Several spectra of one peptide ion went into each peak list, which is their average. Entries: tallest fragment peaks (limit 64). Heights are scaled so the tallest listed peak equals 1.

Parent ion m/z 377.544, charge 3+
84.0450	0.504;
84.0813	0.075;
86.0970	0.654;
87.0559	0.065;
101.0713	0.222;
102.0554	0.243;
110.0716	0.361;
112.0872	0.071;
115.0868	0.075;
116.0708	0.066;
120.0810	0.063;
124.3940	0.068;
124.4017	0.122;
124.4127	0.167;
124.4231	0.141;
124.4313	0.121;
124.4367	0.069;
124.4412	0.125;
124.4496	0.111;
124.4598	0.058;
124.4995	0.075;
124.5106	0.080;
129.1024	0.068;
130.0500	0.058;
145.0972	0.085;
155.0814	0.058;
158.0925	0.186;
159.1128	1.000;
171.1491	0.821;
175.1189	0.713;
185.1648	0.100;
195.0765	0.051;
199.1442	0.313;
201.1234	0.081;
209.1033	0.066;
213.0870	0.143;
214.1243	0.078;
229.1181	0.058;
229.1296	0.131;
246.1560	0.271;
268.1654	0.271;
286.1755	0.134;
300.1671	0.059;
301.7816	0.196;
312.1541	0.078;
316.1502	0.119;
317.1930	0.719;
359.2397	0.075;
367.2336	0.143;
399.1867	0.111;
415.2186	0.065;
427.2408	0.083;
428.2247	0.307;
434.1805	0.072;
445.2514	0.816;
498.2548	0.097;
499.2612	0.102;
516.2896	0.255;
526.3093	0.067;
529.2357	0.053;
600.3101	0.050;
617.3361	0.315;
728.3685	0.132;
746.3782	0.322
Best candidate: VVSVETAQAAR
Probability correct: 0.99
Mods: none | Theoretical neutral mass: 1129.6091 Da | Share of listed intensity explained: 60% | Bond coverage: 9 of 10 | Protein: Inner membrane protein YccF (yccF, P0AB12) | Residues the ladder does not order: none
Assignments:
* 84.0450 = immonium E-H2O
* 101.0713 = immonium Q
* 102.0554 = immonium E
* 112.0872 = immonium R-NH3
* 158.0925 = y1-NH3
* 171.1491 = a2
* 175.1189 = y1
* 199.1442 = b2
* 201.1234 = internal VE-CO
* 229.1181 = internal VE
* 229.1296 = y2-NH3
* 246.1560 = y2
* 268.1654 = b3-H2O
* 286.1755 = b3
* 300.1671 = y3-NH3
* 316.1502 = internal SVE
* 317.1930 = y3
* 367.2336 = b4-H2O
* 415.2186 = internal VSVE
* 427.2408 = y4-H2O
* 428.2247 = y4-NH3
* 445.2514 = y4
* 499.2612 = y5-NH3
* 516.2896 = y5
* 600.3101 = y6-NH3
* 617.3361 = y6
* 728.3685 = y7-H2O
* 746.3782 = y7

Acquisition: Source species: Escherichia coli. Fragmentation was done with HCD.